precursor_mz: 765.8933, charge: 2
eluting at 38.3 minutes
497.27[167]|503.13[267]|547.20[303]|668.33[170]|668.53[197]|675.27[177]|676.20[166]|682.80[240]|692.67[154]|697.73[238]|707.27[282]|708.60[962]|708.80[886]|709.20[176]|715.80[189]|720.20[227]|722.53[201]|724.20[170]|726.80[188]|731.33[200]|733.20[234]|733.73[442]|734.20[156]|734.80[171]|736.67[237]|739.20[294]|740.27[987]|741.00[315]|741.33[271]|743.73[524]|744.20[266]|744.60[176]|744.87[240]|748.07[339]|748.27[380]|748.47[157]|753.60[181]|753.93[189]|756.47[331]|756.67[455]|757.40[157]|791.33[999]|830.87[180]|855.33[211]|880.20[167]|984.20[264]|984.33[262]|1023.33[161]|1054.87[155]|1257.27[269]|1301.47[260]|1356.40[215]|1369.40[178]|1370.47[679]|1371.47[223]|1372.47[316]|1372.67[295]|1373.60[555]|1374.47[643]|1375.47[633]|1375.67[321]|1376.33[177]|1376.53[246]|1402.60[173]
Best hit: [TMTpro]-K[Glutaryl]EDMTYAVR
Conf.: 90%
Next best: none
Monoisotopic mass: 1529.7720 Da; Intensity explained: 18%; Source protein: Serine/arginine-rich splicing factor 1 (SRSF1, Q07955); Position in protein: 165-173; Observed mass: 1529.772 Da; Stretches of unproven order: M4-T5, Y6-V8
Annotation:
b1: 547.20
y6: 740.27
p-H2O^2: 756.67
b3: 791.33
y7: 855.33
y8: 984.20
b5: 1023.33
b8: 1356.40

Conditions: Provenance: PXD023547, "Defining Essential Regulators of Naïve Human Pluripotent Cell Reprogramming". The sample was prepared from Homo sapiens. The proteins were cleaved with trypsin. Instrument = Orbitrap Fusion Lumos; fragmentation = CID. Fragment masses are of low resolution, good to about 0.5 m/z.